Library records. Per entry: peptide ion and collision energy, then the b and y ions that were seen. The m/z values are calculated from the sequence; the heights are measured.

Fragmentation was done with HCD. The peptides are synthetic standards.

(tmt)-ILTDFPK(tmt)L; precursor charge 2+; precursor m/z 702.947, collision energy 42
{343.254, 9198} b1
{456.338, 3899} b2
{489.360, 900} y2
{557.386, 1300} b3
{586.413, 9501} y3
{637.400, 400} b7++
{672.413, 9999} b4
{733.481, 4899} y4
{819.481, 1800} b5
{848.508, 700} y5
{916.534, 200} b6
{949.556, 1200} y6
{1062.640, 1000} y7

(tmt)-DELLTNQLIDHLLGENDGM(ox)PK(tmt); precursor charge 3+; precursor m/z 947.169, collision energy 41
{345.197, 2099} b1
{376.276, 1700} y1
{473.328, 9999} y2
{474.240, 4399} b2
{587.324, 6498} b3
{677.385, 700} y4
{700.408, 7299} b4
{761.409, 1300} b11++
{792.412, 200} y5
{801.456, 3100} b5
{817.951, 400} b12++
{915.498, 2500} b6
{1043.557, 3401} b7
{1092.519, 200} y8
{1156.641, 1300} b8
{1269.725, 400} b9
{1384.752, 1500} b10

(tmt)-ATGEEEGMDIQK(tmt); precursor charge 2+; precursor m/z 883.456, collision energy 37
{301.207, 5497} b1
{376.276, 7099} y1
{402.255, 2700} b2
{459.276, 1500} b3
{504.334, 5200} y2
{588.319, 4099} b4
{617.418, 8100} y3
{717.362, 3701} b5
{732.445, 2300} y4
{846.404, 3401} b6
{863.486, 900} y5
{903.426, 2800} b7
{920.507, 3200} y6
{1034.466, 1500} b8
{1049.550, 1600} y7
{1149.493, 9999} b9
{1178.592, 1200} y8
{1262.577, 1700} b10
{1307.635, 400} y9
{1364.656, 1200} y10
{1390.636, 1400} b11
{1465.704, 1600} y11

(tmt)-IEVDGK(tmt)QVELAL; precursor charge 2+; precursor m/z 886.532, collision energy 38
{132.102, 100} y1
{203.139, 400} y2
{343.254, 3401} b1
{472.297, 3401} b2
{550.839, 1400} b6++
{571.365, 900} b3
{614.869, 4299} b7++
{664.403, 3100} b8++
{686.392, 4199} b4
{728.924, 9999} b9++
{743.414, 300} b5
{785.466, 3999} b10++
{820.985, 2400} b11++
{1086.672, 1200} y8
{1100.672, 100} b6
{1201.699, 400} y9
{1300.767, 400} y10
{1429.810, 300} y11

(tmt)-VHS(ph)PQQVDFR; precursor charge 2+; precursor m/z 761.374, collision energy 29
{175.119, 1200} y1
{322.187, 9999} y2
{329.239, 2700} b1
{437.214, 500} y3
{466.298, 1200} b2
{493.737, 200} b6++
{543.271, 200} b7++
{597.259, 400} y9++
{600.784, 200} b8++
{664.341, 400} y5
{858.407, 200} b5
{889.453, 5097} y7
{986.466, 200} b6
{1056.451, 100} y8
{1193.510, 200} y9
{1200.561, 1300} b8

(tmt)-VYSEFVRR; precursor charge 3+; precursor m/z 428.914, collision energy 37
{175.119, 9999} y1
{289.182, 2600} y4++
{329.239, 5600} b1
{331.220, 400} y2
{397.219, 500} y6++
{430.288, 500} y3
{478.751, 2700} y7++
{492.302, 4299} b2
{555.811, 800} b7++
{577.357, 700} y4
{579.334, 4099} b3
{708.377, 3899} b4
{793.432, 1000} y6
{855.445, 1100} b5
{956.495, 1200} y7

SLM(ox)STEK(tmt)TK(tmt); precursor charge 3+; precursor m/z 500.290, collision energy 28
{201.123, 1400} b2
{348.159, 600} b3
{376.276, 700} y1
{417.794, 1600} y3++
{435.191, 300} b4
{477.323, 1100} y2
{482.316, 2900} y4++
{532.839, 2900} y5++
{562.297, 200} b8++
{576.355, 9999} y6++
{649.873, 8900} y7++

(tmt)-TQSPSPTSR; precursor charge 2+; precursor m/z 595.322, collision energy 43
{175.119, 9999} y1
{262.151, 1400} y2
{331.218, 3601} b1
{459.276, 3999} b2
{460.251, 1600} y4
{546.308, 7099} b3
{644.336, 3999} y6
{730.393, 7797} b5
{731.368, 3501} y7
{859.427, 2500} y8

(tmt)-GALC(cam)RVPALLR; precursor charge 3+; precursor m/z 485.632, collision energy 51
{175.119, 9999} y1
{285.192, 300} y5++
{287.192, 3100} b1
{288.203, 1200} y2
{358.229, 9901} b2
{394.226, 3300} b5++
{401.287, 800} y3
{443.760, 300} b6++
{471.313, 5297} b3
{472.324, 2600} y4
{492.287, 500} b7++
{492.792, 300} y8++
{527.805, 400} b8++
{569.377, 3999} y5
{631.344, 1500} b4
{668.445, 900} y6
{787.445, 100} b5
{983.566, 500} b7
{984.577, 400} y8